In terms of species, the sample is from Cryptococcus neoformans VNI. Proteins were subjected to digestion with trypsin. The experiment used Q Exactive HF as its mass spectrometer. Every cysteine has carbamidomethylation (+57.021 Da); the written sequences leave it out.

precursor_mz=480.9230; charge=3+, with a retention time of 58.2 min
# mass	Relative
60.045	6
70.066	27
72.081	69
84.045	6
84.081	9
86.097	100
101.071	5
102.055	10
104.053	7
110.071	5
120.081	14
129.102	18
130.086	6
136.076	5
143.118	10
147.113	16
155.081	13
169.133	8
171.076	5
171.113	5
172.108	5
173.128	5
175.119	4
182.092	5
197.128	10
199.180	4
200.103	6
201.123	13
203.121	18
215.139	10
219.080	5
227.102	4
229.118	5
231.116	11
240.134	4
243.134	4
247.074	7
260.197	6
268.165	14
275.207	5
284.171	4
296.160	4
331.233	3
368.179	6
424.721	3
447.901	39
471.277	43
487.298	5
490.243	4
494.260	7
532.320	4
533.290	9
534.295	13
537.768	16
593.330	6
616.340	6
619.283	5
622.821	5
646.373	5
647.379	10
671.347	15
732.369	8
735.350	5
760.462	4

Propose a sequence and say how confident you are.
1. VPGLPELSEDEKK 98%

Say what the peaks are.
147.113 (y1); 275.207 (y2); 735.350 (y6); 368.179 (y6++); 424.721 (y7++); 537.768 (y9++); 622.821 (y11++); 671.347 (y12++); 447.901 (y12+++); 197.128 (b2); 593.330 (b6); 129.102 (y1-H2O); 130.086 (y1-NH3); 169.133 (a2); 143.118 (internal GL-CO); 155.081 (internal PG); 171.113 (internal GL); 173.128 (internal LS-CO); 201.123 (internal LS); 215.139 (internal EL-CO); 227.102 (internal PE); 243.134 (internal EL); 268.165 (internal PGL); 494.260 (internal PGLPE); 60.045 (immonium S); 70.066 (immonium P); 72.081 (immonium V); 84.045 (immonium E-H2O); 84.081 (immonium K-NH3); 86.097 (immonium L/I); 102.055 (immonium E)